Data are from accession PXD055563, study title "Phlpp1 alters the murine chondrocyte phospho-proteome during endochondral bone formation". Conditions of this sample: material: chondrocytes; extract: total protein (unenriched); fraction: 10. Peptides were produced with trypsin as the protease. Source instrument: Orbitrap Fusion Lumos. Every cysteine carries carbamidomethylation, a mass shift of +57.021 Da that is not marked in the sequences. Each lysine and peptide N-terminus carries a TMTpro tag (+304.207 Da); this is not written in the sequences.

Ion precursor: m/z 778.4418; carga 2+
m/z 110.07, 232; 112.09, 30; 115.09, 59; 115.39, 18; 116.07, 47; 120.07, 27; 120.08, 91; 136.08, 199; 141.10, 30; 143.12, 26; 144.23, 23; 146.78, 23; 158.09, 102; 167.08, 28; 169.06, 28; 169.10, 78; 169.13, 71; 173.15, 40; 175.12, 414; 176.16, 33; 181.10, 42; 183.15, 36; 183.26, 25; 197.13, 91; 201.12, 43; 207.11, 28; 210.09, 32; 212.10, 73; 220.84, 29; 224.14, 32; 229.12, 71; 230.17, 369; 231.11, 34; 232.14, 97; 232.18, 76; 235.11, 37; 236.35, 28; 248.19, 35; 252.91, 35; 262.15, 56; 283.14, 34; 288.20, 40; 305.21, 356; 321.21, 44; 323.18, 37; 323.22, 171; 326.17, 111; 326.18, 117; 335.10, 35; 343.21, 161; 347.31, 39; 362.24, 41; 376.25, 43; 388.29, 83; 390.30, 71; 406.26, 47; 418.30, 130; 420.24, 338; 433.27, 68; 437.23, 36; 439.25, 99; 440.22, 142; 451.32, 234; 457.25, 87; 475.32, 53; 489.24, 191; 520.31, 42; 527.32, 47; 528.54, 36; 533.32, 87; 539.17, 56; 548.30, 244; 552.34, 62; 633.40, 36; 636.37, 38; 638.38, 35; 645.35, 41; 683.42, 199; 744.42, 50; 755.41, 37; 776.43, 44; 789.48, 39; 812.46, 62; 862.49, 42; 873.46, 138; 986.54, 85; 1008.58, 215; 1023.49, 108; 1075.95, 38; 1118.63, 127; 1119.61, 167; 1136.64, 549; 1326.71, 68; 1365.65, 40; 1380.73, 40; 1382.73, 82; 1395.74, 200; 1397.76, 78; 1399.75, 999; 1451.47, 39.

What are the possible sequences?
DQPVELLNPAR
Probability correct: 99%
Runners-up: none close

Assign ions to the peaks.
175.12 is y1 +R; 343.21 is y3 +PA; 457.25 is y4 +N; 683.42 is y6 +LL; 812.46 is y7 +E; 1008.58 is y9 +PV; 1136.64 is y10 +Q; 420.24 is b1 +D; 548.30 is b2 +Q; 645.35 is b3 +P; 744.42 is b4 +V; 873.46 is b5 +E; 986.54 is b6 +L; 158.09 is y1-NH3; 326.18 is y3-NH3; 440.22 is y4-NH3; 1118.63 is y10-H2O; 1119.61 is y10-NH3; 520.31 is a2; 283.14 is NPA internal; 326.17 is PVE internal; 439.25 is PVEL internal; 552.34 is PVELL internal; 112.09 is immonium R-NH3; 305.21 is cleaved tag

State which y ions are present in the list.
y1, y3, y4, y6, y7, y9 and y10.

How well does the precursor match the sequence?
Referenced to the computed m/z of 778.4418, the error is 0.0 ppm.

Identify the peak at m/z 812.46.
Assignment for m/z 812.46: y7, i.e. the last 7 residues (ELLNPAR), charge 1+.